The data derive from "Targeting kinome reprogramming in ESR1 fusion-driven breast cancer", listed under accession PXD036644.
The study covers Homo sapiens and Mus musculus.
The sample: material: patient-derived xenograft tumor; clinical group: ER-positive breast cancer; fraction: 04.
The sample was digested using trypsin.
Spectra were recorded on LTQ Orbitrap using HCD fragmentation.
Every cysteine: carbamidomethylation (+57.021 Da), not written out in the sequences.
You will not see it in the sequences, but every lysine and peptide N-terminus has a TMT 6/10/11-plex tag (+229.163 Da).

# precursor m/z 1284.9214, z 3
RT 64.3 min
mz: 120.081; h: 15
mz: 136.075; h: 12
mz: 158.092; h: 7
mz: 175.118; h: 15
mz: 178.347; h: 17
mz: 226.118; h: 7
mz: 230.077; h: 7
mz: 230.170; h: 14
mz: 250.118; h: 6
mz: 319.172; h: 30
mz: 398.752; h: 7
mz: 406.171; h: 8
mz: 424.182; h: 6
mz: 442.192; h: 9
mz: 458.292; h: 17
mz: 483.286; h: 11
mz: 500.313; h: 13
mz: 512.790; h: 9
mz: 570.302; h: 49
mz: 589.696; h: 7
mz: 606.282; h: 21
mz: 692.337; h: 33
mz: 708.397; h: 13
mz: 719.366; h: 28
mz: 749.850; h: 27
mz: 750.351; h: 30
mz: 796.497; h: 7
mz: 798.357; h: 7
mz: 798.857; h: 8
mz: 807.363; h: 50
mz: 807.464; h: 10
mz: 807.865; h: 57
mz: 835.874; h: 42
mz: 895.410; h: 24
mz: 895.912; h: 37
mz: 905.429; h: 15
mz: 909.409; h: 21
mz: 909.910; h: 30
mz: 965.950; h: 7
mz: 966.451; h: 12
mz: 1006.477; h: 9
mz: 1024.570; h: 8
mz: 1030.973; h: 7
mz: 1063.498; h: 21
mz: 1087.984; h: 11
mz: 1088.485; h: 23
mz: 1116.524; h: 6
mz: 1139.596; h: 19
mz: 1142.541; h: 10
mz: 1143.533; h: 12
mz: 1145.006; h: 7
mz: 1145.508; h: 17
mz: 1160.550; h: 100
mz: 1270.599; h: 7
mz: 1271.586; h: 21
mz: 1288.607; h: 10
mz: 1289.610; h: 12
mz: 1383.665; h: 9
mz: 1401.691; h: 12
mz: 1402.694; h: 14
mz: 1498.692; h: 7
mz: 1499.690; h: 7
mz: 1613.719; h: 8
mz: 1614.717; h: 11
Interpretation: GGRPQVAEDEDDDGFIEDNYIQPGTGELGTEGSR
Reliability: secure
Elemental formula: C158[13C]4H247N44[15N]O64
Monoisotopic mass: 3851.7561 Da
Precursor error: -3.6 ppm
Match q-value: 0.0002
Species: Homo sapiens
Precursor neutral mass: 3851.742 Da
Fragment annotation: 120.081 -> F immonium; 136.075 -> Y immonium; 158.092 -> y1-NH3; 175.118 -> y1; 226.118 -> PQ internal; 230.077 -> DN internal; 230.170 -> cleaved tag; 319.172 -> y3; 442.192 -> PGTGE internal; 483.286 -> b3-NH3; 500.313 -> b3; 512.790 -> b8²⁺; 570.302 -> b9²⁺; 606.282 -> y6; 692.337 -> b11²⁺; 708.397 -> b5-NH3; 719.366 -> y7; 749.850 -> b12²⁺; 750.351 -> b12²⁺ M+1; 798.357 -> b13-H2O²⁺; 798.857 -> b13-NH3²⁺; 807.363 -> b13²⁺; 807.464 -> b6-NH3; 807.865 -> b13²⁺ M+1; 835.874 -> b14²⁺; 905.429 -> y9; 909.409 -> b15²⁺; 909.910 -> b15²⁺ M+1; 965.950 -> b16²⁺; 966.451 -> b16²⁺ M+1; 1006.477 -> y10; 1024.570 -> b8; 1063.498 -> y11; 1087.984 -> b18²⁺; 1088.485 -> b18²⁺ M+1; 1139.596 -> b9; 1142.541 -> y12-H2O; 1143.533 -> y12-NH3; 1145.006 -> b19²⁺; 1145.508 -> b19²⁺ M+1; 1160.550 -> y12; 1270.599 -> y13-H2O; 1271.586 -> y13-NH3; 1288.607 -> y13; 1289.610 -> y13 M+1; 1383.665 -> b11; 1401.691 -> y14; 1402.694 -> y14 M+1; 1498.692 -> b12; 1499.690 -> b12 M+1; 1613.719 -> b13; 1614.717 -> b13 M+1